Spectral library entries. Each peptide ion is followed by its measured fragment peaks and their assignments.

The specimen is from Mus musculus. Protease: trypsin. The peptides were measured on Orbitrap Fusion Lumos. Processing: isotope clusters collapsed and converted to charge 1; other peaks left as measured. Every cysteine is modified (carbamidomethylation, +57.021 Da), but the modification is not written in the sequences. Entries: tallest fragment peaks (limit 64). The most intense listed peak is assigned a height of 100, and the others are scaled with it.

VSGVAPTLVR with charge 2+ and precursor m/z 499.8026
  120.080; 1
  129.102; 3
  147.113; 1
  159.112; 4 [a(2)]
  160.043; 1
  173.073; 1
  175.118; 5 [y(1)]
  178.053; 2
  183.149; 1
  187.107; 3 [b(2)]
  192.013; 1
  199.180; 2
  200.138; 1
  210.025; 3
  211.144; 1
  220.926; 2
  226.118; 3 [b(3)-H2O]
  244.129; 4 [b(3)]
  274.187; 2 [y(2)]
  293.191; 1 [y(5)++]
  315.165; 2 [internal-SGVA]
  315.203; 2 [a(4)]
  335.149; 1
  343.199; 1 [b(4)]
  387.682; 6
  401.285; 1
  451.233; 1
  471.261; 2
  492.275; 8
  529.346; 1
  564.219; 2
  585.372; 12 [y(5)]
  587.353; 5
  656.410; 11 [y(6)]
  658.399; 1
  677.306; 2
  713.375; 2
  755.480; 2 [y(7)]
  772.379; 1
  774.358; 5
  789.434; 1
  798.462; 1
  812.497; 12 [y(8)]
  826.454; 2
  844.466; 2
  899.371; 5
  899.533; 6 [y(9)]
  1000.569; 100
ID confidence: 99%